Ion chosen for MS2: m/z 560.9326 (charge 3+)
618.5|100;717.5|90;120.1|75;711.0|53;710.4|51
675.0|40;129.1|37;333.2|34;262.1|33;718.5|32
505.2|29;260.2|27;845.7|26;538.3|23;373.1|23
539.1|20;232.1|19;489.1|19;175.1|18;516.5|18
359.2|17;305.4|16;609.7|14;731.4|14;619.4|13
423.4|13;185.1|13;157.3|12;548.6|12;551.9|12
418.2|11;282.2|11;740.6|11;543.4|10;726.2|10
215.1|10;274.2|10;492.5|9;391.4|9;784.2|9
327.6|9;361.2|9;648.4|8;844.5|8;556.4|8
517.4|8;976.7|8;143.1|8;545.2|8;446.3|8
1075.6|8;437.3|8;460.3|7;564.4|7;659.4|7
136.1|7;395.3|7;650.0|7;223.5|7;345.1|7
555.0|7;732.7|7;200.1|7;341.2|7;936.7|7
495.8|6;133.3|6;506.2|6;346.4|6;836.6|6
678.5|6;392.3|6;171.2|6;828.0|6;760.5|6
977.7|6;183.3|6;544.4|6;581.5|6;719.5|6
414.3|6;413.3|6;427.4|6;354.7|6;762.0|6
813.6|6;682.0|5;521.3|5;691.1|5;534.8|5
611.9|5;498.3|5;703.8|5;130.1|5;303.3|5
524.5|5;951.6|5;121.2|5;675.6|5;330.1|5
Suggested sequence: GGFAIC[Carbamidomethyl]VMKPDGSGER
Estimated confidence: almost certain
Modifications: carbamidomethylation on C6
Formula: C70H113N21O23S2
Precursor error: +0.0 ppm
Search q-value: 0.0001
Taxon: Methylorubrum extorquens
Measured neutral mass: 1679.776 Da
Fragment ions:
mz,ion
175.1,y_1
361.2,y_3
505.2,y_5
717.5,y_7
423.4,y_8^2+
489.1,y_9^2+
1075.6,y_10
538.3,y_10^2+
618.5,y_11^2+
675.0,y_12^2+
710.4,y_13^2+
784.2,y_14^2+
262.1,b_3
333.2,b_4
446.3,b_5
418.2,a_5
359.2,y_7^2+ or y_10^3+
120.1,imm(F)
506.2,y_5 isotope
718.5,y_7 isotope

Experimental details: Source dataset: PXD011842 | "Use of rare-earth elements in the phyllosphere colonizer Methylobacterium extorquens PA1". Species: Methylorubrum extorquens PA1. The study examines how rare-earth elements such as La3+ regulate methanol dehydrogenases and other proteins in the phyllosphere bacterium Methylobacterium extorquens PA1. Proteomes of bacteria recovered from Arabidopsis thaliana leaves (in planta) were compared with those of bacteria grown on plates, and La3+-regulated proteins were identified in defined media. Experimental condition: strain: PA1; material: bacterial cells. Protein cleavage by trypsin. Instrument and fragmentation method: Orbitrap Fusion, HCD. Fragment tolerance: 0.5 m/z.